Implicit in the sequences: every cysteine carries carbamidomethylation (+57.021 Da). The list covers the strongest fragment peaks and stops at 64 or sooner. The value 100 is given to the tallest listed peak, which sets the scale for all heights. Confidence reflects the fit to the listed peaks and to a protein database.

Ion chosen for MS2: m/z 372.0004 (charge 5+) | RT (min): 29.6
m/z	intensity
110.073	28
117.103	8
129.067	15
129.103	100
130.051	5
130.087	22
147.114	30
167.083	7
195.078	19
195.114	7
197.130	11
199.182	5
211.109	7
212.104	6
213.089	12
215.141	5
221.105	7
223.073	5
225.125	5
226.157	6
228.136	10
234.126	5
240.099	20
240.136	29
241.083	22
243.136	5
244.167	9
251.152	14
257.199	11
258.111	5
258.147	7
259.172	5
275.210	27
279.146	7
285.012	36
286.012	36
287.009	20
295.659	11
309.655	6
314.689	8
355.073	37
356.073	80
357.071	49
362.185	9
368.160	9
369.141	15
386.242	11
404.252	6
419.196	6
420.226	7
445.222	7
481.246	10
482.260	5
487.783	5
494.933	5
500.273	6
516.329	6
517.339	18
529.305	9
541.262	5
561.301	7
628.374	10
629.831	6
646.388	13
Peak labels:
Imm-H 110.07
y1-18 129.10
y1-17 130.09
y1 147.11
b2-17 211.11
b2 228.14
y2-18 257.20
y4^2+ 259.17
y2 275.21
y5-18^2+ 314.69
y3-18 386.24
y3 404.25
y10^3+ 420.23
y8^2+ 487.78
internal EKEL 500.27
y4 517.34
y9-64^2+ 529.31
y9^2+ 561.30
y5-18 628.37
y10^2+ 629.83
y5 646.39
Peptide: VQEQLHM[Oxidation]AEKELEKK
Match confidence: almost certain, 99%
Other candidates: none
Mods: oxidation on M7
Formula: C79H134N22O27S
Error: +7.9 ppm
Organism: Homo sapiens

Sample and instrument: Material from Homo sapiens was analysed. Digestion was done with trypsin. The data were collected using HCD fragmentation.